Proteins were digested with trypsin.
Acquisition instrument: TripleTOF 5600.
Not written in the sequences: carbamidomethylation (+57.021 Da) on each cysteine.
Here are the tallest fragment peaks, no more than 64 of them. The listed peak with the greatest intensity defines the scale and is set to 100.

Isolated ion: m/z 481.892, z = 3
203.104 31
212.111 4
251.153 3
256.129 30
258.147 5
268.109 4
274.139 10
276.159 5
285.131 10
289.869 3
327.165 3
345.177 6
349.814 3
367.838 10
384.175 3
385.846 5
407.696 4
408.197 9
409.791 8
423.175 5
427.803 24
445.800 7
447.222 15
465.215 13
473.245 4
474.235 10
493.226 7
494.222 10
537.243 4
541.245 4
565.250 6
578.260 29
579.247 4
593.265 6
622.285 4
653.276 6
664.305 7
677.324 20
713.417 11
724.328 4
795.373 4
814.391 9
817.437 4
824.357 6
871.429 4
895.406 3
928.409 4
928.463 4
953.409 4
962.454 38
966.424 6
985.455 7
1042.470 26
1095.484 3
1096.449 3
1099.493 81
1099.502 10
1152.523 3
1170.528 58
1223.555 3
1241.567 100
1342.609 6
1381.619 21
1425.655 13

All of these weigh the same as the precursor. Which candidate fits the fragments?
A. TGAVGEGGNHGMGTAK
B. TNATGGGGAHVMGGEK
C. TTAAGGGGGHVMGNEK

Pick C, TTAAGGGGGHVMGNEK. Matched ions (b and y): 3 for A, 3 for B and 17 for C.

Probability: 0.99
Fragment assignments:
ion	m/z
y2	276.159
y4	447.222
y5	578.260
y6	677.324
y7	814.391
y7(2+)	407.696
y10	985.455
y10(2+)	493.226
y11	1042.470
y12	1099.493
y13	1170.528
y14	1241.567
y15	1342.609
b2	203.104
b3	274.139
b4	345.177
b10(2+)	384.175
y2-H2O	258.147
y12-H2O(2+)	541.245
y13-H2O	1152.523
y14-H2O	1223.555
b3-H2O	256.129
b4-H2O	327.165